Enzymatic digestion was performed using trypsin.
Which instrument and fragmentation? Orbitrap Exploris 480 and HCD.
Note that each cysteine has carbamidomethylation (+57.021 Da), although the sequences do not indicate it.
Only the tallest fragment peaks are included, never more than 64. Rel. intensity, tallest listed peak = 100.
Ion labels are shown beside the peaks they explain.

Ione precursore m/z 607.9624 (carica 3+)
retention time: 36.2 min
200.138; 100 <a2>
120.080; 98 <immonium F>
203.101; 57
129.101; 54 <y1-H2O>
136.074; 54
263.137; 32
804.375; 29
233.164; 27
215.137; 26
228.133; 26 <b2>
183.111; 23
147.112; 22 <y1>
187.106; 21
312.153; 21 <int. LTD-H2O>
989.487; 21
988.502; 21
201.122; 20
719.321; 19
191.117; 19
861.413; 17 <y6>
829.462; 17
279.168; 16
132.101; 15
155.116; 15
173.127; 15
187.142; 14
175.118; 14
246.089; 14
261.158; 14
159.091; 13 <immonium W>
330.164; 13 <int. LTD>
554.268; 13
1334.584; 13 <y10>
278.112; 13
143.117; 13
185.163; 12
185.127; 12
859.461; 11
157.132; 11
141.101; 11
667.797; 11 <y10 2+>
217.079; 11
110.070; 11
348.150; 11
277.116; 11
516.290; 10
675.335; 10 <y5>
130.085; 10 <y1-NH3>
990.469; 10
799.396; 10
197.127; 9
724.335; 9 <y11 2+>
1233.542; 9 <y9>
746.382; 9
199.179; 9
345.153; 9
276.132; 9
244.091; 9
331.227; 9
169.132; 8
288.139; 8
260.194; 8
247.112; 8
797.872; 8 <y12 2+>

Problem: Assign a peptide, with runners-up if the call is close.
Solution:
#1 NIFLTDEQWENERK (prob. 99%)

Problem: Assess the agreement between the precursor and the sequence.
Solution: Using the theoretical m/z of 607.9637, one obtains an error of -2.2 ppm.

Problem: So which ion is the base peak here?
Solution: The ion a2 accounts for m/z 200.138: the first 2 residues (NI), charge 1+, minus CO.

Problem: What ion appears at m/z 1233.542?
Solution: m/z 1233.542 = y9; the last 9 residues (DEQWENERK), charge 1+.